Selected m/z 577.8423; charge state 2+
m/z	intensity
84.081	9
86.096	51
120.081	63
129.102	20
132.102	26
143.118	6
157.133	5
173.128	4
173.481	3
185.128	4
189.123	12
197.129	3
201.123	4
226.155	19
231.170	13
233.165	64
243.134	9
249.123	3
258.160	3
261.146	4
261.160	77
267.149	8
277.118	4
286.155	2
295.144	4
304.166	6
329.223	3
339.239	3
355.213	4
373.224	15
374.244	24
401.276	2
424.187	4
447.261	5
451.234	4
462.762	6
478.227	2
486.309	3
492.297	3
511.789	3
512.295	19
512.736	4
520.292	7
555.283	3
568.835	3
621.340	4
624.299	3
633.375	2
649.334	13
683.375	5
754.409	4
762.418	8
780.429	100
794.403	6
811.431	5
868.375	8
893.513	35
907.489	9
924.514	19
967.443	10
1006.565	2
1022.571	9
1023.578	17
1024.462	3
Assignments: 132.102 [y1 +L], 231.170 [y2 +V], 401.276 [y4 +GL], 185.128 [b2 +AL], 754.409 [b7], 811.431 [b8 +G], 924.514 [b9 +L], 1023.578 [b10 +V], 624.299 [b6-NH3], 794.403 [b8-NH3], 907.489 [b9-NH3], 1006.565 [b10-NH3], 157.133 [a2], 568.835 [parent-H2O++], 86.096 [Imm-L/I]
Peptide: ALLDNNIGLVL (prob. 99%)
Modifications: none; Formula: C52H91N13O16; Cleavages seen: 5 of 10; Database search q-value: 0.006; Source protein: Clustered mitochondria protein homolog (CLUH, O75153); Taxon: Homo sapiens; Observed mass: 1153.670 Da
Probable co-eluting peptide: FLIPKFFEL, charge 2, m/z 577.34; its peaks: 261.146 [y2], 261.160 [b2], 374.244 [b3], 555.283 [y4], 683.375 [y5], 780.429 [y6], 893.513 [y7], 1022.571 [b8]

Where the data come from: In terms of species, the sample is from Homo sapiens. The sample: run type: fraction series; strain: SK-N-MC expressing HLA-A*02:01; material: cells; health: Ewing sarcoma; treatment: interferon gamma; dose: 100 IU/mL; time: 24 h; extract: HLA class I peptides (bb7.2 immunoprecipitation); fraction: 7. Which protease was used? None; the peptides were measured undigested. Fragmentation: HCD; instrument: Orbitrap Fusion.